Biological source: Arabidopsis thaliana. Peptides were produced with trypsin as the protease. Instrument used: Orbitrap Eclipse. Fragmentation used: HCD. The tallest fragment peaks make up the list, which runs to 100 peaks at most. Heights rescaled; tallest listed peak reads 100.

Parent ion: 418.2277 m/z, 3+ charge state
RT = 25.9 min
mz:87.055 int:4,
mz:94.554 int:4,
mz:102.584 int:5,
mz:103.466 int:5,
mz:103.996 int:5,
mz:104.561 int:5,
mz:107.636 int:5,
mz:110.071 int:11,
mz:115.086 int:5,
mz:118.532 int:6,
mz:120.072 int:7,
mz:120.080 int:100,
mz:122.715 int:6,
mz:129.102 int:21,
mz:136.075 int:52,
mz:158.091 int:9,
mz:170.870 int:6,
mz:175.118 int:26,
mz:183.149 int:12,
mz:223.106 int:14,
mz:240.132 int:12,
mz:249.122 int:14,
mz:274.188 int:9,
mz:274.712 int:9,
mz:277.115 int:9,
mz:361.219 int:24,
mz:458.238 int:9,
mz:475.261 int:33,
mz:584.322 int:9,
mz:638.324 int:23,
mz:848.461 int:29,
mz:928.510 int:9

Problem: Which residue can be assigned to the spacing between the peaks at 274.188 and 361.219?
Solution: The observed gap, 87.031, agrees with the residue mass of serine (S), 87.032.

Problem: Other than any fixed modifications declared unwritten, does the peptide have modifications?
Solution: No, there is none to report.

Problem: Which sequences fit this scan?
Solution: FEKPIYNSVR
Confidence in the match: very strong

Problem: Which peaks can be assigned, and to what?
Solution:
N immonium: 87.055
F immonium: 120.080
Y immonium: 136.075
y1-17: 158.091
y1: 175.118
a2: 249.122
y2: 274.188
b2: 277.115
y3: 361.219
y4-17: 458.238
y4: 475.261
y5: 638.324
y7: 848.461

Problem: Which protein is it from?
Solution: Methionine aminopeptidase 2B (MAP2B, Q56Y85), residues 122 to 131.